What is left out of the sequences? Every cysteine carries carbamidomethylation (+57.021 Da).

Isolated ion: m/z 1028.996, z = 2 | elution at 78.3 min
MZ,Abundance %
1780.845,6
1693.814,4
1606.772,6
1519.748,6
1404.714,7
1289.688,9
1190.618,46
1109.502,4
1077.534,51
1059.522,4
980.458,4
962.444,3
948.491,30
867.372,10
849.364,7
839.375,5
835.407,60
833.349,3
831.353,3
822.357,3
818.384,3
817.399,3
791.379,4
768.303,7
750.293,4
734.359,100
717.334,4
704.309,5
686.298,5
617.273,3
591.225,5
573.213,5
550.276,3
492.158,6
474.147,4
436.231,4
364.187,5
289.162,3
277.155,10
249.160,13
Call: LYSSSDDVIELTPSNFNR
Estimated probability: 0.99
Formula: C89H137N23O33
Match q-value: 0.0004
Protein's organism: Bos taurus
Stretches of unproven order: L1-Y2, P13-S14, N17-R18
Explained peaks: 734.359 y_6; 835.407 y_7; 1077.534 y_9; 1190.618 y_10; 948.491 y_8; 249.160 a_2; 867.372 b_8; 277.155 b_2; 1289.688 y_11; 1404.714 y_12; 849.364 b_8-H2O; 768.303 b_7; 1780.845 y_16; 1606.772 y_14; 1519.748 y_13; 364.187 b_3; 839.375 a_8; 1109.502 b_10; 750.293 b_7-H2O; 717.334 y_6-NH3; 1693.814 y_15; 436.231 y_3; 980.458 b_9; 1059.522 y_9-H2O; 289.162 y_2; 818.384 y_7-NH3; 550.276 y_4; 817.399 y_7-H2O; 962.444 b_9-H2O

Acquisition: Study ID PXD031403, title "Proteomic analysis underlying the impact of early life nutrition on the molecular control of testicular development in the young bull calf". The sample material stems from Bos taurus. Conditions of this sample: material: testes parenchyma. Peptides were produced with trypsin as the protease. Instrument = Q Exactive; fragmentation = HCD.